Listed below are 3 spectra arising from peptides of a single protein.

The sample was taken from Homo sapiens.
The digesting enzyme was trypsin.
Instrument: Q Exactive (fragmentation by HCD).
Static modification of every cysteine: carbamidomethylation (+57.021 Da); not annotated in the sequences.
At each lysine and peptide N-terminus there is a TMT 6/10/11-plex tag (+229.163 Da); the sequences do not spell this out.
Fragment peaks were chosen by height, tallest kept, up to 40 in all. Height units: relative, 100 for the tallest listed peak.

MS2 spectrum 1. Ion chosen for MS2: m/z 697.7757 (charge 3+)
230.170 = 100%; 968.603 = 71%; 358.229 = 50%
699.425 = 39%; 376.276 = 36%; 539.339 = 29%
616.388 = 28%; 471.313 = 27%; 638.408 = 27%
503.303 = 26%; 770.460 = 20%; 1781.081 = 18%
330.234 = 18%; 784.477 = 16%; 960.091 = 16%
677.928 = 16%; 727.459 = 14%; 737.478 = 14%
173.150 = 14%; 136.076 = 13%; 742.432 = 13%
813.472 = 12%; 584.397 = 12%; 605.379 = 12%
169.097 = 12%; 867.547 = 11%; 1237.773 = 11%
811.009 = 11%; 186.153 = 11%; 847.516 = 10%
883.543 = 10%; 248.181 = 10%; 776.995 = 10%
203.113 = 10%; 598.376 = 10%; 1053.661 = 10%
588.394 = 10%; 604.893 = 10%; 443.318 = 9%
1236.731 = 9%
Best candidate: QIIDAINKVVYK
Certainty: 99%
What each peak is:
m/z 376.276: y1
m/z 539.339: y2
m/z 638.408: y3
m/z 737.478: y4
m/z 604.893: y6²⁺
m/z 811.009: y10²⁺
m/z 867.547: y11²⁺
m/z 358.229: b1
m/z 471.313: b2
m/z 584.397: b3
m/z 699.425: b4
m/z 770.460: b5
m/z 883.543: b6
m/z 677.928: b8²⁺
m/z 727.459: b9²⁺
m/z 776.995: b10²⁺
m/z 330.234: a1
m/z 443.318: a2
m/z 136.076: Imm-Y
m/z 230.170: tag ion

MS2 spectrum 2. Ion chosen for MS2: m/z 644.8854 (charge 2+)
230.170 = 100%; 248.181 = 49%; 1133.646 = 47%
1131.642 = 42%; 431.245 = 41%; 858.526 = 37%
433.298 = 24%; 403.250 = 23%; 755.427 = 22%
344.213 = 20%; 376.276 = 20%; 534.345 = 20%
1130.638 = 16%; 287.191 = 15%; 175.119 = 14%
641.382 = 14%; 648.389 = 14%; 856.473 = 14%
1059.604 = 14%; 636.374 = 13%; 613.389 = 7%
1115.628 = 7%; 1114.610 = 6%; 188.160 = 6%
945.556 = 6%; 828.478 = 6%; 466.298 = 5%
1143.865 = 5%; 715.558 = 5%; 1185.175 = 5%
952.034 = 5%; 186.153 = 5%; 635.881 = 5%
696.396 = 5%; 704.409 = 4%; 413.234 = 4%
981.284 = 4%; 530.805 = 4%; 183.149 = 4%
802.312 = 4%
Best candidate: GGSPLNTGK
Certainty: 99%
What each peak is:
m/z 376.276: y1
m/z 433.298: y2
m/z 534.345: y3
m/z 648.389: y4
m/z 858.526: y6
m/z 945.556: y7
m/z 287.191: b1
m/z 344.213: b2
m/z 431.245: b3
m/z 641.382: b5
m/z 755.427: b6
m/z 856.473: b7
m/z 413.234: b3-H2O
m/z 403.250: a3
m/z 613.389: a5
m/z 828.478: a7
m/z 635.881: p-H2O²⁺
m/z 636.374: p-NH3²⁺
m/z 230.170: tag ion

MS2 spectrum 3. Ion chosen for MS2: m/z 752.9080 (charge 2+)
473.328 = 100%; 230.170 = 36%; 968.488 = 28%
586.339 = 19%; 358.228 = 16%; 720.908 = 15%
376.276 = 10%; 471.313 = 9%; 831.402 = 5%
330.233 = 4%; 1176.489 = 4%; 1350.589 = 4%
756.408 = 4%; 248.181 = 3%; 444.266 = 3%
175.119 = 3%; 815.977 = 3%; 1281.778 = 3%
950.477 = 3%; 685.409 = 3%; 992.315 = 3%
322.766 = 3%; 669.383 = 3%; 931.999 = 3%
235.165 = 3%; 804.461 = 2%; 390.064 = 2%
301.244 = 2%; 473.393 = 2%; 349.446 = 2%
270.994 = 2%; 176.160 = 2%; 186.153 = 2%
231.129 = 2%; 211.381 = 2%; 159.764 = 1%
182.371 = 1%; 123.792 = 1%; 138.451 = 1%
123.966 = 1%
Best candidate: QLDM(ox)SPDPK
Certainty: 99%
What each peak is:
m/z 376.276: y1
m/z 473.328: y2
m/z 685.409: y4
m/z 358.228: b1
m/z 471.313: b2
m/z 586.339: b3
m/z 756.408: b5-CH4SO
m/z 968.488: b7-CH4SO
m/z 330.233: a1
m/z 720.908: p-CH4SO²⁺
m/z 230.170: tag ion

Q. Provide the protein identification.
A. Collagen alpha-3(VI) chain (COL6A3, P12111).